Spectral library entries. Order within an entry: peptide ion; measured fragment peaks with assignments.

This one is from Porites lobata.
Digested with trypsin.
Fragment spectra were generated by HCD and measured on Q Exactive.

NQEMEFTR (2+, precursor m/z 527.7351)
84.0450   20 [imm. E-H2O]
84.0814   14
86.0970   100
87.0558   44 [a1]
88.0399   38
101.0713   15 [imm. Q]
102.0553   15 [imm. E]
104.0532   18 [imm. M]
106.0502   11
110.0715   10
115.0505   14
115.0868   10
120.0810   46 [imm. F]
126.0550   12
129.0659   10
129.1024   32
130.0863   12
132.0768   83
133.0609   10
136.0757   35
145.0608   20
147.0764   8
147.1127   23
157.0973   10
157.1335   11
163.0712   15
169.1335   12
175.1190   35 [y1]
183.1492   87
185.0921   11
195.1491   15
197.1284   10
204.0867   12
209.0555   21
210.0251   15
211.1439   26
226.0820   54 [b2-NH3]
233.1646   16
240.0977   10
243.1086   43 [b2]
251.0674   9
258.0908   9
276.1676   17 [y2]
286.1759   16
294.1811   11
296.0876   16
302.1343   13
309.1192   9
337.1141   10
338.0984   16
372.1509   17 [b3]
421.7163   16
423.2350   41 [y3]
461.7080   17 [y7-H2O++]
502.1942   8
510.2170   14
510.7117   15
552.2772   35 [y4]
587.3026   14
683.3179   69 [y5]
791.4592   10
794.3512   13 [y6-H2O]
812.3601   67 [y6]
842.4255   19
Conf.: 99%

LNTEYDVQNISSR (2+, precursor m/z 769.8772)
110.0716   5
116.0709   7
120.0809   8
123.9887   4
126.0552   4
129.1023   6
136.0756   13 [imm. Y]
147.1128   4
155.0815   3
172.1081   4
175.1189   9 [y1]
178.0533   10
182.0923   4
183.1126   4
201.1232   11
204.0865   5
210.0252   100
211.1076   4 [b2-NH3]
212.0209   41
213.0871   4
215.1388   5
216.0975   5
228.1341   11 [b2]
230.0773   4
231.0974   6
251.0676   6
267.1488   7
285.1553   3
295.1435   8
301.1136   4
302.1530   3
329.1823   4 [b3]
341.1096   4
346.1401   5
349.1829   10 [y3]
359.1198   4
370.2091   3
384.1505   5
386.1673   4
402.1612   5
409.2447   6
440.2142   6 [b4-H2O]
497.2352   5
525.2323   4
559.2405   4
576.3129   6 [y5]
611.3564   35
654.2574   8
692.3475   6
704.3722   8 [y6]
752.3617   4
803.4398   6 [y7]
820.4048   4
864.4637   5
886.9071   4
918.4635   12 [y8]
921.4529   6
1022.5007   12
1052.4830   3
1081.5269   16 [y9]
1106.4813   4
1210.5742   5 [y10]
1236.6362   3
1311.6158   6 [y11]
Conf.: 99%

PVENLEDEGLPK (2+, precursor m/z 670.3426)
101.0714   9
120.0810   20
129.1023   22 [y1-H2O]
130.0863   6 [y1-NH3]
133.0607   4
136.0757   9
147.1127   18 [y1]
157.1335   4
158.0924   5
169.1335   100 [a2]
173.1285   5
175.1190   7
178.0533   7
186.0873   5
189.0870   9
197.1284   48 [b2]
200.1394   4 [int. NL-CO]
201.0867   5
201.1233   8
210.0253   16
213.1595   5
215.1388   4
216.1131   4
217.0818   13
217.1372   9
218.1497   5
226.1549   15 [y2-H2O]
228.1343   4 [int. NL]
244.0944   5 [int. EN]
244.1064   5
244.1654   70 [y2]
245.1129   5
251.0677   6
258.1448   5
261.1558   7
267.1157   4
276.1341   5
284.1244   5
286.1755   6
314.1707   10
326.1708   16 [b3]
341.1448   6
355.1972   22
359.1562   4
360.2242   5
395.1936   5
414.2702   7 [y4]
440.2139   8 [b4]
454.2774   5
500.2708   18
525.3016   6 [y5-H2O]
543.3141   9 [y5]
553.3015   5 [b5]
658.3404   7 [y6]
661.8293   4 [p-NH3++]
697.3625   4
787.3828   14 [y7]
847.4526   6
890.4193   4
900.4674   8 [y8]
1014.5093   10 [y9]
1125.5331   5 [y10-H2O]
1143.5525   23 [y10]
1242.6183   7 [y11]
Conf.: 99%

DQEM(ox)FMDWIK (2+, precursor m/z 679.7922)
97.3943   9
101.0714   13 [imm. Q]
102.0553   10 [imm. E]
104.0532   13 [imm. M]
116.0709   9
120.0810   51 [imm. F]
129.0659   15
129.1024   25 [y1-H2O]
130.0652   11
130.0864   33 [y1-NH3]
133.0608   100
136.0757   20
147.1127   68 [y1]
159.0916   19 [imm. W]
175.1188   11
181.0611   7
184.0716   7
185.1646   11
195.0764   7
197.1283   6
201.1232   7
209.0556   14
210.0251   8
213.1596   8
215.1389   8
216.0978   11 [a2]
217.1342   10
226.0823   19 [b2-H2O]
227.0661   40 [b2-NH3]
228.1338   8
235.1077   11
241.0821   7
242.1499   7
243.1339   15
244.0927   83 [b2]
245.1282   6
259.0747   15 [int. EM(ox)-H2O]
260.1967   31 [y2]
272.1757   8
276.1341   7
277.0853   7 [int. EM(ox)]
302.1137   6 [int. DW]
338.0982   12
356.1086   9 [b3-NH3]
373.1348   21 [b3]
388.1174   7
394.1432   7 [int. FMD]
406.1444   8
430.2295   10
446.2759   32 [y3]
485.1340   16
520.1716   7 [b4]
561.3027   30 [y4]
630.2728   9
647.7914   6 [p-CH4SO++]
692.3431   30 [y5]
839.4111   49 [y6]
922.4527   21 [y7-CH4SO]
986.4464   19 [y7]
987.5482   8
1033.4797   9
1051.4922   24 [y8-CH4SO]
1097.4828   6 [y8-H2O]
1115.4910   25 [y8]
Conf.: 99%